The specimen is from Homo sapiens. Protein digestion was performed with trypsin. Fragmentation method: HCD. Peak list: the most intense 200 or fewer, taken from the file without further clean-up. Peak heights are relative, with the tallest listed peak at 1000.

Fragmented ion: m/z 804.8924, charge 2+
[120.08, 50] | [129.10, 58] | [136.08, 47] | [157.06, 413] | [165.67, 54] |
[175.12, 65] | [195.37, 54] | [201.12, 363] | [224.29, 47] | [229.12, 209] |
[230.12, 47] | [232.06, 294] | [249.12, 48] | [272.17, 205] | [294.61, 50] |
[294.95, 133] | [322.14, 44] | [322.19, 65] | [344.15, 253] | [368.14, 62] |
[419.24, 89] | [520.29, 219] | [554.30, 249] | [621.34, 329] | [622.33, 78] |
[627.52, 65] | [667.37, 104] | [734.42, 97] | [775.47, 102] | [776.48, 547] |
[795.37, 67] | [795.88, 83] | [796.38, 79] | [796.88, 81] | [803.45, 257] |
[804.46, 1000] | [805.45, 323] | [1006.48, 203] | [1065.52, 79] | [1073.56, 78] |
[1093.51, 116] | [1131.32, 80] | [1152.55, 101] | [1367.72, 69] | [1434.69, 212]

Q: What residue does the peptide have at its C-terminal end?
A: Arginine, symbol R.

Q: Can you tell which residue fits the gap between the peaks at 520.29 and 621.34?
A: The gap comes to 101.05. The residue that fits is threonine (T), residue mass 101.05.

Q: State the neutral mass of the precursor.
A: In daltons, 1607.770, from (m/z − 1.00728) × 2.

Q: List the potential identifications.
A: DLDLSGNC[+57.0215]LTTFPR 0.99

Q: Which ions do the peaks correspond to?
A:
201.12 a2
621.34 y5
344.15 b3
520.29 y4
229.12 b2
272.17 y2
1152.55 y10
734.42 y6
419.24 y3
795.88 precursor-H2O²⁺
796.88 precursor-H2O²⁺ 2nd isotope
1065.52 y9
796.38 precursor-H2O²⁺ isotope
175.12 y1
120.08 immonium F
230.12 b2 isotope

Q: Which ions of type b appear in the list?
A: b2 and b3.